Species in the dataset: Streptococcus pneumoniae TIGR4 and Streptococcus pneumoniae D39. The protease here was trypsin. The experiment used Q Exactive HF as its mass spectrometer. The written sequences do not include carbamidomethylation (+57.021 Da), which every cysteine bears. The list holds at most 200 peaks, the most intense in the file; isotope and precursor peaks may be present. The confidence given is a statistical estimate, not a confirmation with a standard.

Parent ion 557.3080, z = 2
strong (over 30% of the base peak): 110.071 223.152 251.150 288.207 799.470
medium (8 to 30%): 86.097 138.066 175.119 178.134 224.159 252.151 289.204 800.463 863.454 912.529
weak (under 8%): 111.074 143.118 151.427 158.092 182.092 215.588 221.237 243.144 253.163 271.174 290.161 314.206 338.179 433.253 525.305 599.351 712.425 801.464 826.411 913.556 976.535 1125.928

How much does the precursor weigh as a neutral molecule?
First m/z − 1.00728, then × 2: 1112.601 Da.

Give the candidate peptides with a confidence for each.
HLSLIM(ox)DIR
Assignment confidence: 0.99

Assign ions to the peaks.
| m/z | ion |
|---|---|
| 110.071 | H immonium |
| 288.207 | y2 |
| 223.152 | a2 |
| 251.150 | b2 |
| 799.470 | y7-CH4SO |
| 175.119 | y1 |
| 86.097 | L/I immonium |
| 863.454 | y7 |
| 252.151 | b2 M+1 |
| 338.179 | b3 |
| 976.535 | y8 |
| 271.174 | y2-NH3 |
| 599.351 | y5-CH4SO |
| 111.074 | H immonium M+1 |
| 826.411 | b7 |
| 158.092 | y1-NH3 |
| 525.305 | precursor-CH4SO²⁺ |
| 433.253 | b4-H2O |
| 314.206 | LSL internal |

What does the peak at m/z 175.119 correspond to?
The ion at m/z 175.119 is y1, corresponding to the last residue (R), charge 1+.

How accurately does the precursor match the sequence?
Against the calculated m/z of 557.3079, the error is +0.2 ppm.

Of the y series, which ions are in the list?
y1, y2, y7 and y8.